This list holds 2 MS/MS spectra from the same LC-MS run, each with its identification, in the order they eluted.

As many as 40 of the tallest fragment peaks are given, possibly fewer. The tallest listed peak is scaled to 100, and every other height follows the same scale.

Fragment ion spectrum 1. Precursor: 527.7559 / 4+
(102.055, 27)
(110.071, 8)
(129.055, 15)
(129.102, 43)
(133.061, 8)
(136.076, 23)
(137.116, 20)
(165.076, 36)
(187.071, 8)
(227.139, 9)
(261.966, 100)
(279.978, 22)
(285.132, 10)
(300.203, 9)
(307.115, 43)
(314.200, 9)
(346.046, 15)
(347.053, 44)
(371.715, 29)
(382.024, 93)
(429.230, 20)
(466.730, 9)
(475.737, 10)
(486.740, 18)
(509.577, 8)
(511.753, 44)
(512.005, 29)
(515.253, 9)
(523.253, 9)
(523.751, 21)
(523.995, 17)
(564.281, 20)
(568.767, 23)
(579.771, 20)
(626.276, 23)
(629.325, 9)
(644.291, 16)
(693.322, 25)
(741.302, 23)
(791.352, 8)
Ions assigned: 564.281 y4, 693.322 y5, 475.737 y7^2+, 568.767 y9^2+, 626.276 y10^2+, 741.302 y12^2+, 314.200 b5^2+, 371.715 b6^2+, 429.230 b7^2+, 486.740 b8^2+, 515.253 b9^2+, 579.771 b10^2+, 644.291 b11^2+, 629.325 y5-CH4SO, 466.730 y7-H2O^2+, 511.753 p-CH4SO^4+, 523.253 p-H2O^4+, 102.055 immonium E, 512.005 p-CH4SO^4+ iso1
Sequence: RKKDVDDDGEEKELM[+15.9949]ER
Conf.: firm
Theoretical neutral mass: 2106.9852 Da

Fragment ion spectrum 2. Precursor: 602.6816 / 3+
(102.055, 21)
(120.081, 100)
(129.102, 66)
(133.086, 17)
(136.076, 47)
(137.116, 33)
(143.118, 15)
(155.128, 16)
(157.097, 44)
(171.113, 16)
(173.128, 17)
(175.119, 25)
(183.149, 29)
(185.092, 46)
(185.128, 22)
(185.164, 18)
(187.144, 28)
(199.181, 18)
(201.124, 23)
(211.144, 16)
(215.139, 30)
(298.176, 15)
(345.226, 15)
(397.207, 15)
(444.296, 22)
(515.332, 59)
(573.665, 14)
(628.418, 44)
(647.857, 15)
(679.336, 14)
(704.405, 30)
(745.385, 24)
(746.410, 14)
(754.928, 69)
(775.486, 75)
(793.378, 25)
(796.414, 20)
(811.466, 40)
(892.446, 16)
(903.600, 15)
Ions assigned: 175.119 y1, 345.226 y3, 444.296 y4, 515.332 y5, 628.418 y6, 775.486 y7, 647.857 y11^2+, 704.405 y12^2+, 754.928 y13^2+, 811.466 y14^2+, 573.665 y15^3+, 185.092 b2, 298.176 b3, 746.410 y13-NH3^2+, 157.097 a2, 143.118 internal AV-CO, 171.113 internal AV, 183.149 internal PL-CO, 185.128 internal LA, 187.144 internal LT-CO, 211.144 internal PL, 215.139 internal LT, 102.055 immonium E, 120.081 immonium F
Sequence: SPLTLEDFKFLAVLGR
Conf.: firm
Theoretical neutral mass: 1805.0087 Da

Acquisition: The sample material stems from Homo sapiens. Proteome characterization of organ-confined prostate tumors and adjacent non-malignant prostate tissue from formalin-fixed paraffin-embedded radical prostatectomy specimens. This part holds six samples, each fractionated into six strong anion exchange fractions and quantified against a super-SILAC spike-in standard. Sample conditions: material: prostate tissue, FFPE radical prostatectomy; extract: whole cell protein extract, FASP digest; method: super-SILAC spike-in, SAX fractionation, Q Exactive. The digest was prepared with trypsin. How were the ions fragmented? By HCD.